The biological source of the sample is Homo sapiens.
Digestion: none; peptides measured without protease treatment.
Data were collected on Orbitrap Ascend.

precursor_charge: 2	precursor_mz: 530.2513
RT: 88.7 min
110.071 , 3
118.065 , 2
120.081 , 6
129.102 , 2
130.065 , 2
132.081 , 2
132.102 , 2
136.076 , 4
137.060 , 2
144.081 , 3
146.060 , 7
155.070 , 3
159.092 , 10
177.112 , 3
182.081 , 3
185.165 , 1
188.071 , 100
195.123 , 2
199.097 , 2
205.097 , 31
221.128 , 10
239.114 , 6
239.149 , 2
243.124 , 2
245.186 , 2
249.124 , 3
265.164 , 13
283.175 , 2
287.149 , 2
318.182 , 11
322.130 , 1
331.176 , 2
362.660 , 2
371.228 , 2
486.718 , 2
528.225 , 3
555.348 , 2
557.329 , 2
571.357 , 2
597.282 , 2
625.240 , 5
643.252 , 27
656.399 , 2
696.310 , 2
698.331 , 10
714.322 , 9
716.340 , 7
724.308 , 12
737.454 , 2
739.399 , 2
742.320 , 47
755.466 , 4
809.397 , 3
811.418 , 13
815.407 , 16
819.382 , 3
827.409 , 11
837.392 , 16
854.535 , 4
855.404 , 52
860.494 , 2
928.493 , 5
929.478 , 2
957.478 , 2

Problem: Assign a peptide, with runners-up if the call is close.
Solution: HTTGMDVLW
Posterior probability: 0.99
Close rivals: none found

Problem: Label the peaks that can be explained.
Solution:
  855.404 b8
  742.320 b7
  205.097 y1
  643.252 b6
  837.392 b8-H2O
  724.308 b7-H2O
  318.182 y2
  827.409 a8
  159.092 imm W
  714.322 a7
  239.114 b2
  625.240 b6-H2O
  528.225 b5
  110.071 imm H
  199.097 b4++
  362.660 b7-H2O++
  322.130 b6++

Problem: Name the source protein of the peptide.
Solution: UDP-N-acetylglucosamine--peptide N-acetylglucosaminyltransferase 110 kDa subunit (OGT, O15294), residues 930 to 938.

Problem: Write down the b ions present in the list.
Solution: b2, b4, b5, b6, b7 and b8.

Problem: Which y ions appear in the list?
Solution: y1 and y2.